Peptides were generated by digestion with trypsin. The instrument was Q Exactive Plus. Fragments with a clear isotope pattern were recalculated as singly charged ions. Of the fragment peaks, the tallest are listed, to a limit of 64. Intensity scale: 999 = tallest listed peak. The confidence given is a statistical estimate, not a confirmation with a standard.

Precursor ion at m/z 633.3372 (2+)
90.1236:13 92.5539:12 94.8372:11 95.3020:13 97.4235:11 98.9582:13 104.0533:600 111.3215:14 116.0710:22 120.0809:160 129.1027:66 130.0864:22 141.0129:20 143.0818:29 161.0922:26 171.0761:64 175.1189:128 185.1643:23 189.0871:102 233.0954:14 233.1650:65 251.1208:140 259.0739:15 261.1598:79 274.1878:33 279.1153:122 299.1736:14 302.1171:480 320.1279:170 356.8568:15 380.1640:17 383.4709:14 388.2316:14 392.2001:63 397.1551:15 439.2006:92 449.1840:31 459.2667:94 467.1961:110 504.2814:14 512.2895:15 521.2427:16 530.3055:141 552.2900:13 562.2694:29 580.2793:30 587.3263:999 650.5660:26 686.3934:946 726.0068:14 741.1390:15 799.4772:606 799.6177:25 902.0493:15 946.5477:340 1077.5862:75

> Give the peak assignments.
y(6) = 587.3263, y(7) = 686.3934, y(8) = 799.4772, Imm-M = 104.0533, b(3)-H2O = 302.1171, y(9) = 946.5477, b(3) = 320.1279, Imm-F = 120.0809, y(5) = 530.3055, internal MF-CO = 251.1208, y(1) = 175.1189, internal MF = 279.1153, b(4) = 467.1961, b(2) = 189.0871, y(4) = 459.2667, a(4) = 439.2006, internal FL = 261.1598, y(10) = 1077.5862, internal FL-CO = 233.1650, b(2)-H2O = 171.0761, internal MFL = 392.2001, y(2) = 274.1878, b(4)-H2O = 449.1840, b(5) = 580.2793, internal AA = 143.0818, b(5)-H2O = 562.2694, a(2) = 161.0922, internal TMF = 380.1640, internal TM = 233.0954, internal VGAA = 299.1736, y(3) = 388.2316

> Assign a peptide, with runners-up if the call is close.
STMFLVGAANVR
Estimated confidence: near certain, 99%

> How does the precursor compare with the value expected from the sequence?
The calculated m/z equals 633.3372; accordingly, the error equals 0.0 ppm.

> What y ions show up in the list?
y1, y2, y3, y4, y5, y6, y7, y8, y9 and y10.